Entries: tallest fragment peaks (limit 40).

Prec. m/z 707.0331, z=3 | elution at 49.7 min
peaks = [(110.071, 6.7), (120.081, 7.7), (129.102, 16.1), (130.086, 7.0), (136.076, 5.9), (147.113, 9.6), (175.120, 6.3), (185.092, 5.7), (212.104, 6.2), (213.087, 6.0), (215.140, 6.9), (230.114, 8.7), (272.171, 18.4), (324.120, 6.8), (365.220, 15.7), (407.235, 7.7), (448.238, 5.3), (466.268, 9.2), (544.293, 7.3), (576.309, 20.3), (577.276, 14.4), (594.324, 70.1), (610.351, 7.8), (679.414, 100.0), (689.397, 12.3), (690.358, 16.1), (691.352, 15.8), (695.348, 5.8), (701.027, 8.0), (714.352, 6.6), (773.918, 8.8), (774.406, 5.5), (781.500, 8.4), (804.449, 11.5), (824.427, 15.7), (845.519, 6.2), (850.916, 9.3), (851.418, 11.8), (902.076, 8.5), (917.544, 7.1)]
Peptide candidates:
1. QTEITSATQNQLLFHM[+15.9949]LK (99%)
Molecular formula: C92H151N25O30S
Calculated mass: 2118.0779 Da
Mass error: -0.2 ppm
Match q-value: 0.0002
Identified fragments:
m/z 129.102: y1-18
m/z 691.352: y5
m/z 824.427: y14^2+
m/z 804.449: y6
m/z 147.113: y1
m/z 773.918: y13^2+
m/z 230.114: b2
m/z 701.027: p-18^3+
m/z 407.235: y3
m/z 120.081: imm F
m/z 544.293: y4
m/z 917.544: y7
m/z 130.086: y1-17
m/z 110.071: imm H
m/z 212.104: b2-18
m/z 213.087: b2-17

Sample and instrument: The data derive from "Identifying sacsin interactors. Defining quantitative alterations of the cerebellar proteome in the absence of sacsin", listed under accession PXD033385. Species listed for the study: Homo sapiens and Mus musculus. The sample: strain: C57BL/6; material: cerebellum; genotype: Sacs knockout; extract: whole tissue lysate (8 M urea); method: Orbitrap Exploris 480. Digestion was done with trypsin. Fragmented using HCD.